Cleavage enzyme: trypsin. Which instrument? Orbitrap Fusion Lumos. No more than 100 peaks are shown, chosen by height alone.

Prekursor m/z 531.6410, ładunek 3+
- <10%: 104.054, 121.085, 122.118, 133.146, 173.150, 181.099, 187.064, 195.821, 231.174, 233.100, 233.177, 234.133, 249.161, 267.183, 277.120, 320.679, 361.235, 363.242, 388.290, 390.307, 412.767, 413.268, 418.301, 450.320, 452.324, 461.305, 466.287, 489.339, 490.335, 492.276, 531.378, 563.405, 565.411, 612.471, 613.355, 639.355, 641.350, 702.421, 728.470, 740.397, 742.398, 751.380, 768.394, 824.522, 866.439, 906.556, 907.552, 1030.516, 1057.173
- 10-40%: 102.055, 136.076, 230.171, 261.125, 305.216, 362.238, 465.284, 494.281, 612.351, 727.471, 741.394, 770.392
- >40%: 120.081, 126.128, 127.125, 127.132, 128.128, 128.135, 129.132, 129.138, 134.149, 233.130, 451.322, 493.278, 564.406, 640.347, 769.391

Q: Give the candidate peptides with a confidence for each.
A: [TMTpro]-GMFEPYLK[TMTpro], probability 99%

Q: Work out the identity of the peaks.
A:
451.322 y1
769.391 b4
493.278 b2
126.128 tag reporter
564.406 y2
640.347 b3
129.138 tag reporter
127.125 tag reporter
134.149 tag reporter
120.081 immonium F
129.132 tag reporter
128.128 tag reporter
127.132 tag reporter
233.130 internal PY-CO
128.135 tag reporter
102.055 immonium E
362.238 b1
612.351 a3
727.471 y3
136.076 immonium Y
741.394 a4
465.284 a2
770.392 b4 iso1
261.125 internal PY
305.216 tag ion
494.281 b2 iso1
452.324 y1 iso1
824.522 y4
565.411 y2 iso1
641.350 b3 iso1
104.054 immonium M
277.120 internal FE
728.470 y3 iso1
742.398 a4 iso1
234.133 internal PY-CO iso1
613.355 a3 iso1
133.146 tag reporter
466.287 a2 iso1
363.242 b1 iso1
751.380 b4-H2O
866.439 b5
412.767 y4++
121.085 immonium F iso1
413.268 y4++ iso1